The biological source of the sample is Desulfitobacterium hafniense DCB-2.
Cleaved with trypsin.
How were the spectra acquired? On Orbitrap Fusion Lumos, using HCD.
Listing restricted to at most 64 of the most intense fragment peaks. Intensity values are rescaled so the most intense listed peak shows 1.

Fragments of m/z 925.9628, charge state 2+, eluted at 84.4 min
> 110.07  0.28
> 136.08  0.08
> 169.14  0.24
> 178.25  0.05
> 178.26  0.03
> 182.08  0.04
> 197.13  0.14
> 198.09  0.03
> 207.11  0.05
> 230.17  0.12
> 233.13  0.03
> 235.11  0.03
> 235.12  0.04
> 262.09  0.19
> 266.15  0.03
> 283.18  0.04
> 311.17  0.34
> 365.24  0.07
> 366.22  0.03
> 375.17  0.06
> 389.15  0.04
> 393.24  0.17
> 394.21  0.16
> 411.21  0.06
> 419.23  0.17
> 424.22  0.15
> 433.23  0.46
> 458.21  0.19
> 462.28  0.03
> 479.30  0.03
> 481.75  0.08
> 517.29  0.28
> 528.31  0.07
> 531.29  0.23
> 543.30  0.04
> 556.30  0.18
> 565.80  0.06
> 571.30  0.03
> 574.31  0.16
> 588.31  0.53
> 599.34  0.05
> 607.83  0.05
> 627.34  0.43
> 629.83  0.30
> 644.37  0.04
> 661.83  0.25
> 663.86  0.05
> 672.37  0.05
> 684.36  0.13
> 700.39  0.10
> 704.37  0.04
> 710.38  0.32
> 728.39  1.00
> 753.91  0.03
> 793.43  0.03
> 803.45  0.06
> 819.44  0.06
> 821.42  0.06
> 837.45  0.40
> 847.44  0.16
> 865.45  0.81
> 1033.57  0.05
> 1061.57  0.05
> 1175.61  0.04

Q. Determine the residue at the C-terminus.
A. Y = tyrosine.

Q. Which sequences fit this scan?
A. [+229.1629]-YYATHPVNM[+15.9949]IYAY
Match probability: 0.99

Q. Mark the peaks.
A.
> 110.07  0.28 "imm. H"
> 136.08  0.08 "imm. Y"
> 169.14  0.24 "internal-PV-CO"
> 178.25  0.05 "none"
> 178.26  0.03 "none"
> 182.08  0.04 "y1"
> 197.13  0.14 "internal-PV"
> 198.09  0.03 "none"
> 207.11  0.05 "none"
> 230.17  0.12 "tag ion"
> 233.13  0.03 "none"
> 235.11  0.03 "y2-H2O"
> 235.12  0.04 "internal-HP"
> 262.09  0.19 "internal-NM[+15.9949]"
> 266.15  0.03 "none"
> 283.18  0.04 "none"
> 311.17  0.34 "internal-PVN"
> 365.24  0.07 "a1"
> 366.22  0.03 "none"
> 375.17  0.06 "internal-NM[+15.9949]I"
> 389.15  0.04 "none"
> 393.24  0.17 "b1"
> 394.21  0.16 "none"
> 411.21  0.06 "none"
> 419.23  0.17 "none"
> 424.22  0.15 "none"
> 433.23  0.46 "none"
> 458.21  0.19 "internal-PVNM[+15.9949]"
> 462.28  0.03 "none"
> 479.30  0.03 "none"
> 481.75  0.08 "b6(2+)"
> 517.29  0.28 "none"
> 528.31  0.07 "a2"
> 531.29  0.23 "b7(2+)"
> 543.30  0.04 "none"
> 556.30  0.18 "b2"
> 565.80  0.06 "none"
> 571.30  0.03 "internal-PVNM[+15.9949]I"
> 574.31  0.16 "none"
> 588.31  0.53 "b8(2+)"
> 599.34  0.05 "a3"
> 607.83  0.05 "none"
> 627.34  0.43 "b3"
> 629.83  0.30 "none"
> 644.37  0.04 "none"
> 661.83  0.25 "b9(2+)"
> 663.86  0.05 "none"
> 672.37  0.05 "none"
> 684.36  0.13 "none"
> 700.39  0.10 "a4"
> 704.37  0.04 "none"
> 710.38  0.32 "b4-H2O"
> 728.39  1.00 "b4"
> 753.91  0.03 "none"
> 793.43  0.03 "none"
> 803.45  0.06 "none"
> 819.44  0.06 "none"
> 821.42  0.06 "none"
> 837.45  0.40 "a5"
> 847.44  0.16 "b5-H2O"
> 865.45  0.81 "b5"
> 1033.57  0.05 "a7"
> 1061.57  0.05 "b7"
> 1175.61  0.04 "b8"

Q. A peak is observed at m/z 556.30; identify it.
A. Peak m/z 556.30 -> b2: the first 2 residues (YY), charge 1+.

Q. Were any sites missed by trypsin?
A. No missed sites.

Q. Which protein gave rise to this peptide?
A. Alanine--glyoxylate transaminase (Dhaf_4850, B8G0A9), residues 243 to 255.

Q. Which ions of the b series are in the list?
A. b1, b2, b3, b4, b5, b6, b7, b8 and b9.